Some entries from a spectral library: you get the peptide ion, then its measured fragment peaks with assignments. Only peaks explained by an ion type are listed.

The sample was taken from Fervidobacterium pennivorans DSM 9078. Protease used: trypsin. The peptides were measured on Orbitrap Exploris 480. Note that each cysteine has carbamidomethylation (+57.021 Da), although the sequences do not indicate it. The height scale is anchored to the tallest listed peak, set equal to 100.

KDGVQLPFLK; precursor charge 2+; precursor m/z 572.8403
mz:120.081, height:37, ion:F immonium
mz:129.102, height:100, ion:y1-H2O
mz:130.086, height:31, ion:y1-NH3
mz:147.113, height:48, ion:y1
mz:226.119, height:9, ion:b2-H2O
mz:244.129, height:12, ion:b2
mz:260.197, height:19, ion:y2
mz:504.317, height:28, ion:y4
mz:641.362, height:16, ion:b6
mz:885.480, height:17, ion:b8
mz:901.553, height:13, ion:y8
mz:1016.576, height:16, ion:y9
Match probability: 99%

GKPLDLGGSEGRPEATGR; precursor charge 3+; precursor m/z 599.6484
mz:169.097, height:16, ion:b2-NH3
mz:175.119, height:13, ion:y1
mz:186.124, height:25, ion:b2
mz:298.140, height:40, ion:internal PEA
mz:326.171, height:26, ion:internal PLD
mz:422.226, height:11, ion:y8^2+
mz:537.941, height:24, ion:y16^3+
mz:558.773, height:7, ion:y11^2+
mz:587.285, height:46, ion:y12^2+
mz:630.319, height:10, ion:y6
mz:643.825, height:49, ion:y13^2+
mz:701.339, height:79, ion:y14^2+
mz:757.882, height:39, ion:y15^2+
mz:797.897, height:7, ion:y16-NH3^2+
mz:806.407, height:100, ion:y16^2+
Match probability: 99%